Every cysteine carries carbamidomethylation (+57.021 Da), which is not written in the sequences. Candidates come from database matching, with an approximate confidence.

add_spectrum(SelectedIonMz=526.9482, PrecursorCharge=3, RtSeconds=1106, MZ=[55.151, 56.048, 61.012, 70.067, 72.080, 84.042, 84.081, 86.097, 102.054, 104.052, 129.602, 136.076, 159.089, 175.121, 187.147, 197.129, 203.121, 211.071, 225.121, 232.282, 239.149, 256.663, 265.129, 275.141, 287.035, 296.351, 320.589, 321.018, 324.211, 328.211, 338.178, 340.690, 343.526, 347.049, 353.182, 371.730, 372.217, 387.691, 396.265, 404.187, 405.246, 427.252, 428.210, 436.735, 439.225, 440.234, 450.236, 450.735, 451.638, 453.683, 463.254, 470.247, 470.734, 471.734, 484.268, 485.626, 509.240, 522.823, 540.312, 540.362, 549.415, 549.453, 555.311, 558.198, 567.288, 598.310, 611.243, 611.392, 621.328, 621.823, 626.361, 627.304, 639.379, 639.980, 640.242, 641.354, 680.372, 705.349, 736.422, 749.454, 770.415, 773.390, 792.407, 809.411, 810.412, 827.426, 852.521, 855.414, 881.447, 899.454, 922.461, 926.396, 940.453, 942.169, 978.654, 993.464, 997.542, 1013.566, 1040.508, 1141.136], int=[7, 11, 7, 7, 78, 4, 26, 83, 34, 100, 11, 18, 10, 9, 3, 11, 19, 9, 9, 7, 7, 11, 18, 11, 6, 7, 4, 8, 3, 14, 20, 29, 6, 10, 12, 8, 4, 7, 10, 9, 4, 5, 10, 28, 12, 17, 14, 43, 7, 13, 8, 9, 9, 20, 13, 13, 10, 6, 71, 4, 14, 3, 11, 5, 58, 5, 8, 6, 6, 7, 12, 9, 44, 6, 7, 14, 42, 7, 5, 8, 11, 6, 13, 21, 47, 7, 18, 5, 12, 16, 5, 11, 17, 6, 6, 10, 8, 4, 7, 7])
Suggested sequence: SGKGPIVMELQTYR (prob. 99%)
Chemical formula: C69H115N19O21S | Precursor error: -0.5 ppm | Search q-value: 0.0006 | Protein match: Pyruvate dehydrogenase E1 component subunit alpha (PDHA2, A0A5F5PZG6) | Position in protein: 324-337 | Protein's organism: Equus caballus | Precursor neutral mass: 1577.823 Da
Fragment matches: 70.067 is imm. P, 72.080 is imm. V, 84.081 is imm. K-NH3, 86.097 is imm. L/I, 102.054 is imm. E, 104.052 is imm. M, 136.076 is imm. Y, 175.121 is y1, 275.141 is y4-H2O++, 338.178 is y2, 340.690 is y5++, 439.225 is y3, 450.236 is b9++, 470.734 is y7++, 540.312 is b6, 567.288 is y4, 621.328 is b12++, 639.379 is b7, 680.372 is y5, 770.415 is b8, 809.411 is y6, 881.447 is b9-H2O, 899.454 is b9, 940.453 is y7

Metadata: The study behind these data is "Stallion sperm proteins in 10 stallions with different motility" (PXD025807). Source species: Equus caballus. Experimental condition: material: spermatozoa; method: reversed-phase UHPLC, positive ESI, Q-TOF, auto MS/MS, label-free. Enzyme used for proteolysis: trypsin. Acquired with CID fragmentation.